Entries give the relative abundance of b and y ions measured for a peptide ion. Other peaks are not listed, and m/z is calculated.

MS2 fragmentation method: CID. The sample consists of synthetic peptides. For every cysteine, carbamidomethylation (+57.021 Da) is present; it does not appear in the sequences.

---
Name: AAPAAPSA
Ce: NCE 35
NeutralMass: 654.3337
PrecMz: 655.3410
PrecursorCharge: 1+
masses: [240.134,274.140,311.171,345.177,382.208,479.261,513.267,566.293]
heights: [80,280,150,60,999,40,979,80]
label: ["b3","y3","b4","y4","b5","b6","y6","b7"]

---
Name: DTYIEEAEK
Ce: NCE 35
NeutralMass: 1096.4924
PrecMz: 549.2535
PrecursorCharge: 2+
masses: [217.082,276.155,347.193,359.685,380.145,441.216,476.235,491.740,493.229,605.278,622.272,718.362,751.314,822.352,881.425,951.394]
heights: [210,40,60,10,250,350,200,50,310,879,90,949,40,50,999,100]
label: ["b2","y2","y3","y6++","b3","y7++","y4","y8++","b4","y5","b5","y6","b6","b7","y7","b8"]

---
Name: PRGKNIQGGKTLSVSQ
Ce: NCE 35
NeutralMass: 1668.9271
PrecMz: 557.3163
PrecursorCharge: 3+
masses: [234.108,254.161,333.177,333.706,397.735,420.209,426.246,439.278,454.757,502.772,518.804,533.293,569.328,616.336,625.870,634.341,666.405,669.386,680.383,708.894,718.920,762.436,794.463,819.457,876.479]
heights: [130,20,30,30,30,20,20,30,30,130,120,30,20,30,130,20,60,180,10,20,949,999,40,30,100]
label: ["y2","b2","y3","b6++","b7++","y4","b8++","b4","b9++","y10++","b10++","y5","b11++","y12++","b12++","y6","b6","b13++","y13++","y14++","b14++","y7","b7","y8","y9"]

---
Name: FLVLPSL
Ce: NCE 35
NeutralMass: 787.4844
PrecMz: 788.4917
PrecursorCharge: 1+
masses: [261.160,316.187,360.228,429.271,473.312,528.339,570.365,657.397]
heights: [250,999,649,290,679,70,90,130]
label: ["b2","y3","b3","y4","b4","y5","b5","b6"]

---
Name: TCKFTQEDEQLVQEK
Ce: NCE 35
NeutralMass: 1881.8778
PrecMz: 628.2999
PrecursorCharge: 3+
masses: [195.594,262.086,276.155,372.716,383.681,390.181,404.214,437.237,448.203,494.751,503.282,505.716,537.249,559.272,570.237,616.366,634.267,638.297,673.825,690.809,740.343,744.425,747.360,766.355,804.372,811.407,868.893,873.468,891.422,895.398,988.495,1010.425,1117.537,1139.467,1267.526,1380.610]
heights: [11,107,118,86,129,64,408,32,140,32,591,215,247,43,354,999,75,86,107,344,505,247,107,161,258,387,172,150,75,86,161,97,75,54,11,11]
label: ["b3++","b2","y2","y6++","b6++","b3","y3","y7++","b7++","y8++","y4","b8++","b4","y9++","b9++","y5","b10++","b5","y11++","b11++","b12++","y6","y12++","b6","b13++","y13++","b14++","y7","y14++","b7","y8","b8","y9","b9","b10","b11"]

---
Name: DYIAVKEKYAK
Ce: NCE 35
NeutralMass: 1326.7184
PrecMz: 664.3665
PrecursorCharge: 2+
masses: [279.098,381.213,392.182,463.219,468.779,474.263,509.308,525.321,555.795,562.287,591.314,606.853,638.351,766.446,819.425,865.514,936.551,947.520,1049.635,1110.583,1181.620]
heights: [294,118,353,411,176,59,176,411,176,176,353,823,470,999,176,529,705,118,118,176,118]
label: ["b2","y3","b3","b4","y8++","b8++","y4","y9++","b9++","b5","b10++","y10++","y5","y6","b7","y7","y8","b8","y9","b9","b10"]

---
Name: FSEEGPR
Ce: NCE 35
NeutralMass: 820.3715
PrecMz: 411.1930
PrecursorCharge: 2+
masses: [175.119,235.108,272.172,294.143,329.193,337.659,364.150,458.236,493.193,550.214,587.278,674.310]
heights: [10,440,90,40,460,20,60,380,170,20,999,290]
label: ["y1","b2","y2","y5++","y3","y6++","b3","y4","b4","b5","y5","y6"]

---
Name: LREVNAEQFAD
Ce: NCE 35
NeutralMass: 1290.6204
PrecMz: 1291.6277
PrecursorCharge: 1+
masses: [399.235,480.209,498.303,612.346,683.383,794.332,812.426,940.485,1087.553,1158.590,1178.544]
heights: [20,10,40,80,110,10,689,180,250,999,70]
label: ["b3","y4","b4","b5","b6","y7","b7","b8","b9","b10","y10"]

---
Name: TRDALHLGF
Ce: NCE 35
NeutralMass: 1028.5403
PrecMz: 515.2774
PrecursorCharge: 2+
masses: [166.086,223.108,237.129,258.156,336.192,347.685,373.183,404.227,432.738,444.220,464.754,473.251,557.304,657.372,694.363,772.399,807.447,864.469]
heights: [80,60,10,20,130,999,40,769,729,20,10,100,250,20,529,20,30,30]
label: ["y1","y2","y4++","b2","y3","b6++","b3","b7++","b8++","b4","y8++","y4","b5","y6","b6","y7","b7","b8"]

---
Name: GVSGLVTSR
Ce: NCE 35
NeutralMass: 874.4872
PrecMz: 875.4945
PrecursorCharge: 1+
masses: [262.151,301.151,363.199,414.235,462.267,513.303,575.351,614.351,632.373,701.383,719.405,818.473]
heights: [120,100,260,999,220,639,150,390,589,170,340,40]
label: ["y2","b4","y3","b5","y4","b6","y5","b7","y6","b8","y7","y8"]

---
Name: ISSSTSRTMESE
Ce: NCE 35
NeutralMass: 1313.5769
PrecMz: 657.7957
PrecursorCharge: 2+
masses: [201.123,235.092,288.155,360.188,364.135,375.187,470.706,476.235,495.176,514.222,540.753,557.738,563.267,584.269,596.223,601.254,719.368,752.324,820.416,839.356,940.404,951.456,1027.436,1080.499,1114.468,1167.531,1201.500]
heights: [60,260,10,20,100,30,30,70,80,50,170,300,30,450,180,250,270,140,190,280,190,589,190,999,370,120,90]
label: ["b2","y2","b3","b7++","y3","b4","y8++","b5","y4","y9++","b10++","y10++","b6","b11++","y5","y11++","b7","y6","b8","y7","y8","b9","y9","b10","y10","b11","y11"]

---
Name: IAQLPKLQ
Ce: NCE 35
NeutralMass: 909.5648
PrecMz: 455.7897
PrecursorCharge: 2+
masses: [147.076,185.128,243.158,260.160,313.187,363.729,382.755,388.255,399.248,426.271,485.308,523.324,598.392,651.419,726.451,764.503,797.488]
heights: [40,90,140,40,390,569,30,30,90,440,999,10,410,10,150,80,20]
label: ["y1","b2","y4++","y2","b3","y6++","b7++","y3","y7++","b4","y4","b5","y5","b6","y6","b7","y7"]

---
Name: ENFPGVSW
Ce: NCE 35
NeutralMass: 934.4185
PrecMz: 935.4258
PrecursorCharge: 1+
masses: [292.129,391.161,545.235,644.304,692.340,731.336]
heights: [10,10,999,280,250,220]
label: ["y2","b3","b5","b6","y6","b7"]